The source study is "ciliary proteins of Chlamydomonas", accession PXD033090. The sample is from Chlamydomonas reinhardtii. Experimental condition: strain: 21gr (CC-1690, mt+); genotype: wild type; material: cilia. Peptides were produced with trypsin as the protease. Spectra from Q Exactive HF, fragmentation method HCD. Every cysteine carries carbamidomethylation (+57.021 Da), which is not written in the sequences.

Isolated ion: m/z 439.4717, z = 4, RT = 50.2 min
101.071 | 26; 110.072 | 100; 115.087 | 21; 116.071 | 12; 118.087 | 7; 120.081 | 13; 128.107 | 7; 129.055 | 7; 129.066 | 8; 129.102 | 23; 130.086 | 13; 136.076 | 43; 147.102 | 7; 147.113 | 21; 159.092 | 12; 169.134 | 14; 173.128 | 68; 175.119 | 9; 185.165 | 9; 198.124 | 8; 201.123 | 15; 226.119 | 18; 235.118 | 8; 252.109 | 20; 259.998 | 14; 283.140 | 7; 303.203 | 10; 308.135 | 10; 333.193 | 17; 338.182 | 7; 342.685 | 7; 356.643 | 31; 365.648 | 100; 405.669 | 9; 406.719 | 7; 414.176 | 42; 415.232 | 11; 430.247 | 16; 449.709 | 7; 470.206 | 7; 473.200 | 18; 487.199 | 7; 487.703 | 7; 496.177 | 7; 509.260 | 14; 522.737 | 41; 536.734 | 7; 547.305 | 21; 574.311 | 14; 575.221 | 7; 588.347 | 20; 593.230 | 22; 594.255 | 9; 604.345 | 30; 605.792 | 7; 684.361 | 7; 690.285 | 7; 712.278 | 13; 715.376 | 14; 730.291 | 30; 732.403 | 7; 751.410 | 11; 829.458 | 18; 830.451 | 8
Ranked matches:
- HPGHADDPVPQGPFGVK | high
Modifications: none | Bond coverage: 9 of 16 | Source protein: EFHB C-terminal EF-hand domain-containing protein (CHLRE_18g749947v5, A0A2K3CNK8) | Residues: 53-69 | Measured neutral mass: 1753.858 Da
Ion assignments:
| m/z | ion |
|---|---|
| 147.113 | y1 |
| 303.203 | y3 |
| 604.345 | y6 |
| 732.403 | y7 |
| 829.458 | y8 |
| 415.232 | y8²⁺ |
| 235.118 | b2 |
| 308.135 | b6²⁺ |
| 730.291 | b7 |
| 365.648 | b7²⁺ |
| 414.176 | b8²⁺ |
| 129.102 | y1-H2O |
| 130.086 | y1-NH3 |
| 715.376 | y7-NH3 |
| 406.719 | y8-NH3²⁺ |
| 712.278 | b7-H2O |
| 356.643 | b7-H2O²⁺ |
| 198.124 | PQ-CO internal |
| 226.119 | PQ internal |
| 283.140 | PQG internal |
| 593.230 | PGHADD internal |
| 101.071 | imm(Q) |
| 110.072 | imm(H) |
| 120.081 | imm(F) |